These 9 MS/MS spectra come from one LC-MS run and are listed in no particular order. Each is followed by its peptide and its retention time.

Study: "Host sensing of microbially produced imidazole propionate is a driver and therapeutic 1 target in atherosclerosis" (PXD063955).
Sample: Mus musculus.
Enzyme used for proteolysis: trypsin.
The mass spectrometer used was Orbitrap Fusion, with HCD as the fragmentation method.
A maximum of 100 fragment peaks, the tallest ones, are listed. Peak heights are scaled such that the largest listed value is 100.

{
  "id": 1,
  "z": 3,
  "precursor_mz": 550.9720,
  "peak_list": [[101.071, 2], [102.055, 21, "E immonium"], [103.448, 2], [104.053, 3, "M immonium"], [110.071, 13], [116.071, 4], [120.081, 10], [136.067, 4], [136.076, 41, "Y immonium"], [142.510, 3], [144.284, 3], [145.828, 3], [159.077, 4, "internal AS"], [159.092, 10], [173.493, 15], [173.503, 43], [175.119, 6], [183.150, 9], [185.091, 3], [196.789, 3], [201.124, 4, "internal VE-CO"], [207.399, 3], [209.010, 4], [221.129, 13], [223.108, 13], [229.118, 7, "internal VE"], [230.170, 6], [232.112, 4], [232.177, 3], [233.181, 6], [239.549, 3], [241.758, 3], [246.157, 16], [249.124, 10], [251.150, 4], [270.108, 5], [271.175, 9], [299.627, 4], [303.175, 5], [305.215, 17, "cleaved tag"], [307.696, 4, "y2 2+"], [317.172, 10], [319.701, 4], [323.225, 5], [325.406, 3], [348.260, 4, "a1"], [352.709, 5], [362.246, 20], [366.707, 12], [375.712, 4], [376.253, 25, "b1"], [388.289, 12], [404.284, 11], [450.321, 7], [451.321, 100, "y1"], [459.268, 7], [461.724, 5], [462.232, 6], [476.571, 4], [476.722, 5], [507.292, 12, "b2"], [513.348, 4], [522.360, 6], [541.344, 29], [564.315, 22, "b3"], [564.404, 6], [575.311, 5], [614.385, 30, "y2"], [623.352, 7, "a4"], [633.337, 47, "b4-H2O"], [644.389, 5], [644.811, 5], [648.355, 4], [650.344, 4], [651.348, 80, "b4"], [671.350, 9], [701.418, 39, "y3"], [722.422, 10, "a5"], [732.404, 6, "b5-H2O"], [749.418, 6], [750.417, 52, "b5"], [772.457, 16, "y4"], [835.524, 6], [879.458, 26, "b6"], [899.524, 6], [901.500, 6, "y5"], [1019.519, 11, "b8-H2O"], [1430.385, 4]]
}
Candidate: [+304.2071]-AMGSVEASYK[+304.2071]
Probability: 99%
Eluted at 87.5 min

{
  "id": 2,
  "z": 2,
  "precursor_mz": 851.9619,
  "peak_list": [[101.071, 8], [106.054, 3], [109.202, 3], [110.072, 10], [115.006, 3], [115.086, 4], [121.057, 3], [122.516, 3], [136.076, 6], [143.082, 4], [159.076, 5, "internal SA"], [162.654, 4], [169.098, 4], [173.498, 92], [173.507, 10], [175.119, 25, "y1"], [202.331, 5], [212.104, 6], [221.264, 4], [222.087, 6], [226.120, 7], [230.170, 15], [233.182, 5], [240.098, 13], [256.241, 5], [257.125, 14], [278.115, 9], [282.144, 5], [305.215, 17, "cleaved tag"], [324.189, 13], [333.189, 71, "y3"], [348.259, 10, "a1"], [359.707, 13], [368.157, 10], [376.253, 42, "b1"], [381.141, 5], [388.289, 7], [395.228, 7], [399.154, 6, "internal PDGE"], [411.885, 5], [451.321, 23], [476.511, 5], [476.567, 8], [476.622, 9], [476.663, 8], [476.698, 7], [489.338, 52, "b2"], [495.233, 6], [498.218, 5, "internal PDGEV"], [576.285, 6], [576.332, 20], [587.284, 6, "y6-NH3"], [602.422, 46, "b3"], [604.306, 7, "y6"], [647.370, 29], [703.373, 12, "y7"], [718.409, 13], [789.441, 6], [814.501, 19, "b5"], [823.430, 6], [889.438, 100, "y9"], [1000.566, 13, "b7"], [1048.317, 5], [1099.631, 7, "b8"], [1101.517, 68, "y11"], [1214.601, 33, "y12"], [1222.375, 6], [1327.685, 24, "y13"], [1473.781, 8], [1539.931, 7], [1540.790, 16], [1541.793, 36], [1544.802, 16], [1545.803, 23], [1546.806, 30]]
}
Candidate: [+304.2071]-AILPDGEVVGDSAR
Probability: 90%
Eluted at 131.4 min

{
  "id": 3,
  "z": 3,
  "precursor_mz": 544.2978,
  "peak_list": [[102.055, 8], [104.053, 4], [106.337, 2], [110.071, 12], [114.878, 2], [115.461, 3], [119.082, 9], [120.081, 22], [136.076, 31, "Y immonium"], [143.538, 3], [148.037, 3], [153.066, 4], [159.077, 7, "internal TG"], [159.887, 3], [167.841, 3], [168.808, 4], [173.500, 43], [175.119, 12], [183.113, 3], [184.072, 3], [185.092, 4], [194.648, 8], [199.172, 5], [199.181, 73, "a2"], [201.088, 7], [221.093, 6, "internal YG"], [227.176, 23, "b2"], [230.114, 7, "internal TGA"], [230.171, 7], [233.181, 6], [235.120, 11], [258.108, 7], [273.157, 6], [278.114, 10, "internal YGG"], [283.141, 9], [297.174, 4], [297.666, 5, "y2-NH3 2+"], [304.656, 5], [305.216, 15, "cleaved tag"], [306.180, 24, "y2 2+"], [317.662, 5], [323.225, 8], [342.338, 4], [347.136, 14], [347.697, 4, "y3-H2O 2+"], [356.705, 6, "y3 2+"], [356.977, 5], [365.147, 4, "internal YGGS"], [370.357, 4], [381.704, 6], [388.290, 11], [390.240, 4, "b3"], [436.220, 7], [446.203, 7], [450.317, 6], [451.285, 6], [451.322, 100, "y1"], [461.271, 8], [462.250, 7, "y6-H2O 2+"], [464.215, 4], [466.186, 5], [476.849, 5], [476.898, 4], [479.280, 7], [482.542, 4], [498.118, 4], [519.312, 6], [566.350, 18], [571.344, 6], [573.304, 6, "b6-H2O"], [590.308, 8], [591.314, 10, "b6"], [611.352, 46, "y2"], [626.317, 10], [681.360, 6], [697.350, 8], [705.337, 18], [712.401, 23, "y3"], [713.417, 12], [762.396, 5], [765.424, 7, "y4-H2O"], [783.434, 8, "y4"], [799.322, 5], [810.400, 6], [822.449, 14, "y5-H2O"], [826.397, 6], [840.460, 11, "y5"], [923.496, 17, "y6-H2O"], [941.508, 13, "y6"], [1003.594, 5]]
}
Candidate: IIYGGSVTGATC[+57.0215]K[+304.2071]
Probability: 99%
Eluted at 69.9 min

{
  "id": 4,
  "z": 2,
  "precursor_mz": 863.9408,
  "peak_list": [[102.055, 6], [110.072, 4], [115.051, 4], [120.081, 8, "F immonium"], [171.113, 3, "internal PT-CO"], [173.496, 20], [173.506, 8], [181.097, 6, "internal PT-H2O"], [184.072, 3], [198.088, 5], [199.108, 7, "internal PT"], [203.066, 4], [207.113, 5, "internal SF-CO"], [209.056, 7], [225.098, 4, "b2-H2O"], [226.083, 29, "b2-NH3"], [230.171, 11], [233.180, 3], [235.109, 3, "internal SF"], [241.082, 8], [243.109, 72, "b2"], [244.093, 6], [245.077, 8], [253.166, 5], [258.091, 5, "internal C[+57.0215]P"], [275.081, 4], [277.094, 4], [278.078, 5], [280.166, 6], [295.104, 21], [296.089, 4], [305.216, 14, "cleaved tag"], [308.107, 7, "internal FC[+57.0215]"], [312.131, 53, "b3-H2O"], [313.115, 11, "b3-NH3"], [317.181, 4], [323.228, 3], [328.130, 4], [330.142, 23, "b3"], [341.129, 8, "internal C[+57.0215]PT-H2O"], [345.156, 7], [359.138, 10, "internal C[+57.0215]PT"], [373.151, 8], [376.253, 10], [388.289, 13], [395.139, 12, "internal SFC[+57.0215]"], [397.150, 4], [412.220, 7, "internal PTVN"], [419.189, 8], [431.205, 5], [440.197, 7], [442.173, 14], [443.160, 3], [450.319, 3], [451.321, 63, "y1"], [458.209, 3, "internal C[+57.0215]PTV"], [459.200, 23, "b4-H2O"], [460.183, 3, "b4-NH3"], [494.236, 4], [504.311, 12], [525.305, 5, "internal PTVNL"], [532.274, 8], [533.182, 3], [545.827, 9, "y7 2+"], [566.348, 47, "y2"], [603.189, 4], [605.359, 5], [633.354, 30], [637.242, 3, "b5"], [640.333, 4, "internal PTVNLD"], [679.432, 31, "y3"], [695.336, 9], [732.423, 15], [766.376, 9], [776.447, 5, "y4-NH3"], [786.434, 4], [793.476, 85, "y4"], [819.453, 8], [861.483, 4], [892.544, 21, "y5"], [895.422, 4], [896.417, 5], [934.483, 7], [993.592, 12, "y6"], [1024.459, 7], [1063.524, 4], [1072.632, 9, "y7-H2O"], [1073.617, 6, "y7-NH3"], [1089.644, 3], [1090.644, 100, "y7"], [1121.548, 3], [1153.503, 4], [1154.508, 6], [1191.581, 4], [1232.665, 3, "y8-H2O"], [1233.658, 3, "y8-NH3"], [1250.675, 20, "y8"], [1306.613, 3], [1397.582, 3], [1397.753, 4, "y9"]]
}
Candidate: NQSFC[+57.0215]PTVNLDK[+304.2071]
Probability: 99%
Eluted at 108.6 min

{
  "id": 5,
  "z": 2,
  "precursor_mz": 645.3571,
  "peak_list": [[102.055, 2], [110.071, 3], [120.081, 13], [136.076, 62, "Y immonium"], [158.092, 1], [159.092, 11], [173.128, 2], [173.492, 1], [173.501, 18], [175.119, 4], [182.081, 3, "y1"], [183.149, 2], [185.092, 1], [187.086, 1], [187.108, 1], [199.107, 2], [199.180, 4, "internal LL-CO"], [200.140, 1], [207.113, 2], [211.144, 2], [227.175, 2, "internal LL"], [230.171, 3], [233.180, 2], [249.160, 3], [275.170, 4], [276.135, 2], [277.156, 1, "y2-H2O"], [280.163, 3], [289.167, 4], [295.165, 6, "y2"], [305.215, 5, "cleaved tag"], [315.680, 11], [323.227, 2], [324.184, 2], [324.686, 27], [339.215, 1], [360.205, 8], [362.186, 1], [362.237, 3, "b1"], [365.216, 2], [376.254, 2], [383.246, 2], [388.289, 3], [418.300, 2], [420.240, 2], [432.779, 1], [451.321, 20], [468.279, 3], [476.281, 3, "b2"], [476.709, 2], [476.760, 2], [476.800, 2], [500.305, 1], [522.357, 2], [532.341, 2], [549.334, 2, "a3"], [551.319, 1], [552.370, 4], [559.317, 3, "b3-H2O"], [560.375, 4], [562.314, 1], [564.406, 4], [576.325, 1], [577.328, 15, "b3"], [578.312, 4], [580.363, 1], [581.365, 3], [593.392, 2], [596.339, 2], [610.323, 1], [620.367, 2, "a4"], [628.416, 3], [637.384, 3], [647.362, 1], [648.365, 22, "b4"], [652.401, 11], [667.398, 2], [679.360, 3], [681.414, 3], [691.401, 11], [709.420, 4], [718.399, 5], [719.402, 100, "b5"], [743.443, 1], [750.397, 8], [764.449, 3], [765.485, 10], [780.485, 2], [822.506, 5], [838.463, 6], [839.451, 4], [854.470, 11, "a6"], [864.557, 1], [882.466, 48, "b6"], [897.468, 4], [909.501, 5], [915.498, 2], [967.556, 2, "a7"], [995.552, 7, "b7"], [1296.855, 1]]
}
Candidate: [+304.2071]-GNTAAYLLY
Probability: 99%
Eluted at 198.5 min

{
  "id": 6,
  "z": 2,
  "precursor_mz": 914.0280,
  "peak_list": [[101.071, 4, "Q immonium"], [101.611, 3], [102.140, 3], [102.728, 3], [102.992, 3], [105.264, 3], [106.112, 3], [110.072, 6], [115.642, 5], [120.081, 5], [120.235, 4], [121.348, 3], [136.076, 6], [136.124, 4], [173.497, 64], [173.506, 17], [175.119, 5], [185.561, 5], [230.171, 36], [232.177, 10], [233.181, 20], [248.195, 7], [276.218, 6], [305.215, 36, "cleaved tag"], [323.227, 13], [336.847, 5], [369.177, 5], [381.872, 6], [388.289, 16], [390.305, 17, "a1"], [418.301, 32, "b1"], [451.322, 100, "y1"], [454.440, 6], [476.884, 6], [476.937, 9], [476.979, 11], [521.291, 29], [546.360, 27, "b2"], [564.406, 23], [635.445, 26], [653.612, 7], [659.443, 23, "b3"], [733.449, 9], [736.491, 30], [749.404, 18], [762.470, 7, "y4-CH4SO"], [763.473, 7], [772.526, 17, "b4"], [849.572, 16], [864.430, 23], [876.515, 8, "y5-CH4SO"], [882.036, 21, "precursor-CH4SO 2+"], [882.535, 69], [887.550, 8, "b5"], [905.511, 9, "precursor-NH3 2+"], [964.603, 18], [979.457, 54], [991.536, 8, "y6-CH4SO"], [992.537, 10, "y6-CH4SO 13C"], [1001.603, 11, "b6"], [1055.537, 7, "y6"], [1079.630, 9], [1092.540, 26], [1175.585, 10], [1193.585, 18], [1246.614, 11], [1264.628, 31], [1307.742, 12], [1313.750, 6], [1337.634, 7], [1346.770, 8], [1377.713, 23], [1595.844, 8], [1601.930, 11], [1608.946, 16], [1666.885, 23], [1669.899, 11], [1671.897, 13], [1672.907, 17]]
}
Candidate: [+304.2071]-IQLIN[+0.9840]NM[+15.9949]LDK[+304.2071]
Probability: 90%
Could also be: [+304.2071]-IQLINN[+0.9840]M[+15.9949]LDK[+304.2071] [5%]
Eluted at 186.0 min

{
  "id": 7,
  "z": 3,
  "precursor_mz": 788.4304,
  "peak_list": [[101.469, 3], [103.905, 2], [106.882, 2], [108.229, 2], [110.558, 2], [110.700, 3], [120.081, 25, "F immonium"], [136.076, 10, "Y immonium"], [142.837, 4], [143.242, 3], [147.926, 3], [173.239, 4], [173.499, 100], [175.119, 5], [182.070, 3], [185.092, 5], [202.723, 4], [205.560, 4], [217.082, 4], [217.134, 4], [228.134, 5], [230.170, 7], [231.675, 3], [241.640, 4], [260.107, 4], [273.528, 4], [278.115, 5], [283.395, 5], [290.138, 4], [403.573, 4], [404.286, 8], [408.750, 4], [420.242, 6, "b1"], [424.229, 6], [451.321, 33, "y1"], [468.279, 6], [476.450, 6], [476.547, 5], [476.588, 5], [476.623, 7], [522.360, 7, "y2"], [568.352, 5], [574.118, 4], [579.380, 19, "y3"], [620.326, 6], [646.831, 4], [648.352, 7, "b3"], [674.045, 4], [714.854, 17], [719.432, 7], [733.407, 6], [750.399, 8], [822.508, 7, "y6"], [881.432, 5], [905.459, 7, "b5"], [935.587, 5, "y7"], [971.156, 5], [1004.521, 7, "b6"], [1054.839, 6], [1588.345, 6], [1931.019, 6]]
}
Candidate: [+304.2071]-DIN[+0.9840]QEVYNFLATAGAK[+304.2071]
Probability: 95%
Eluted at 287.8 min

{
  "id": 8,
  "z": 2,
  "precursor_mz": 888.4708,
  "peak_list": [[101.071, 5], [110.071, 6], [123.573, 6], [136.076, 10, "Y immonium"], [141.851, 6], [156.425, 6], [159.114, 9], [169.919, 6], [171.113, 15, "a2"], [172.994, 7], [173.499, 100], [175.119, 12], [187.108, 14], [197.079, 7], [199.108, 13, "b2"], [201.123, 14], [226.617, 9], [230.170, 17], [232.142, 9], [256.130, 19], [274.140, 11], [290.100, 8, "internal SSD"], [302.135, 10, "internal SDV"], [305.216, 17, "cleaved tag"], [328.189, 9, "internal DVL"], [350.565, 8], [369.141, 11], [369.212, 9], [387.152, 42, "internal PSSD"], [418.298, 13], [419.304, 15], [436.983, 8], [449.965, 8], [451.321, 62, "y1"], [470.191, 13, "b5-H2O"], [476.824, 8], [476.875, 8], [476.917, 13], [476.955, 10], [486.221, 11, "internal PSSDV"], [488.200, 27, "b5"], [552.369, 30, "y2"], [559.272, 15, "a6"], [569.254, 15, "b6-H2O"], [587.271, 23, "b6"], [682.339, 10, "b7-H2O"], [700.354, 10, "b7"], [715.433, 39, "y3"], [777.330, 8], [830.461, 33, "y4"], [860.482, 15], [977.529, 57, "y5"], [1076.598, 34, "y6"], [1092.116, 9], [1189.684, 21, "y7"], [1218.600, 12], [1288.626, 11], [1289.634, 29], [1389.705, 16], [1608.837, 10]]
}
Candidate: TPSSDVLVFDYTK[+304.2071]
Probability: 99%
Eluted at 171.4 min

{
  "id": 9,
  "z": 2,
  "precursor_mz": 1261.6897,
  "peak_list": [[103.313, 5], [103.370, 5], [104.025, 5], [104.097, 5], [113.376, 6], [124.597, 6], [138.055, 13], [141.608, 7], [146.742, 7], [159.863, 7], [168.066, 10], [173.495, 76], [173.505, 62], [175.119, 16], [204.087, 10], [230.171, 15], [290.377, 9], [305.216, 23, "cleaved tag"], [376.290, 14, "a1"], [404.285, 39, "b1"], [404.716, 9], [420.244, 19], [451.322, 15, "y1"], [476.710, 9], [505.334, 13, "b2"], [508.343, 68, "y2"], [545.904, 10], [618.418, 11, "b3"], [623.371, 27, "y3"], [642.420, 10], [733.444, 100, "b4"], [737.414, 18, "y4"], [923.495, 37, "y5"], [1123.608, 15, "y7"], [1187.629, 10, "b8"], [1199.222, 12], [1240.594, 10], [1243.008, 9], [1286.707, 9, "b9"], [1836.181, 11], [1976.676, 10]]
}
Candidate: [+304.2071]-VTIDPENNVISIWNN[+0.9840]GK[+304.2071]
Probability: 99%
Eluted at 270.9 min